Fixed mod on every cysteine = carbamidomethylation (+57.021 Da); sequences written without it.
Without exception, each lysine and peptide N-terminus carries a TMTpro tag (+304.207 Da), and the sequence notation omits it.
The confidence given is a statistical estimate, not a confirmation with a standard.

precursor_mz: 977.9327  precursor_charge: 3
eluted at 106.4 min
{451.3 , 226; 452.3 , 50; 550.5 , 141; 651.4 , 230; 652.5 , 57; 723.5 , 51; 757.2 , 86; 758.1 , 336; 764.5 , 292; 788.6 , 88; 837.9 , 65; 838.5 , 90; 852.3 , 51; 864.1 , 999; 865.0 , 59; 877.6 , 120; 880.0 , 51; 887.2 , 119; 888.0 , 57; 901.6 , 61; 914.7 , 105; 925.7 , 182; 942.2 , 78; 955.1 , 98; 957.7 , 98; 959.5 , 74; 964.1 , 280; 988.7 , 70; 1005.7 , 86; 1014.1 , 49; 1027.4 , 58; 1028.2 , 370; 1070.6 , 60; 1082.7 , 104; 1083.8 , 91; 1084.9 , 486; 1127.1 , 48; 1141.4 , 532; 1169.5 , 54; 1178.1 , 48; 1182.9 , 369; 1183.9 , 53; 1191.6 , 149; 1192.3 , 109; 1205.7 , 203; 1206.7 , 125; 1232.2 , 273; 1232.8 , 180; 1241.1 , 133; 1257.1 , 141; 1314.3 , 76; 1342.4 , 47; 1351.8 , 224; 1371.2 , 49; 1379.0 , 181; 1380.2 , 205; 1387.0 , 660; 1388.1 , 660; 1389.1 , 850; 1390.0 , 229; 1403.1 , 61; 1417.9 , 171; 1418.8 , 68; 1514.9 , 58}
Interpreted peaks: {"451.3": "y1", "550.5": "y2", "651.4": "y3", "764.5": "y4", "877.6": "y5", "1005.7": "y6", "1205.7": "y8", "1417.9": "y10", "925.7": "y11^2", "1257.1": "y14^2", "838.5": "y14^3", "1082.7": "b4", "1514.9": "b5", "758.1": "b5^2", "864.1": "b7^2", "914.7": "b8^2", "964.1": "b9^2", "1028.2": "b10^2", "1084.9": "b11^2", "1141.4": "b12^2", "1191.6": "b13^2", "1241.1": "b14^2", "988.7": "y6-NH3", "955.1": "b9-H2O^2", "1182.9": "b13-H2O^2", "1232.2": "b14-H2O^2", "452.3": "y1 M+1", "652.5": "y3 M+1", "1206.7": "y8 M+1", "1418.8": "y10 M+1"}
Possible identities:
1. DKTEKPDTVQLLTVK [99%]
Modifications: only the fixed ones | Formula: C107[13C]28H231N23[15N]8O38 | Mass error: -1.2 ppm | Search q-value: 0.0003 | Organism: Homo sapiens

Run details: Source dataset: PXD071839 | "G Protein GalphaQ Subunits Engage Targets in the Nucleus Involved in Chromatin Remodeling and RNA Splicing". Species of origin: Homo sapiens. Experimental condition: strain: HEK293A; material: cells; extract: streptavidin pulldown of biotinylated proteins; multiplexed conditions: Galphaq(Q209L)-TurboID, Galphaq(wild type)-TurboID, TurboID-CaaX control. Digestion: trypsin. Instrument used: Orbitrap Fusion. Fragmentation used: CID. The fragment scans are low resolution (about ±0.5 m/z).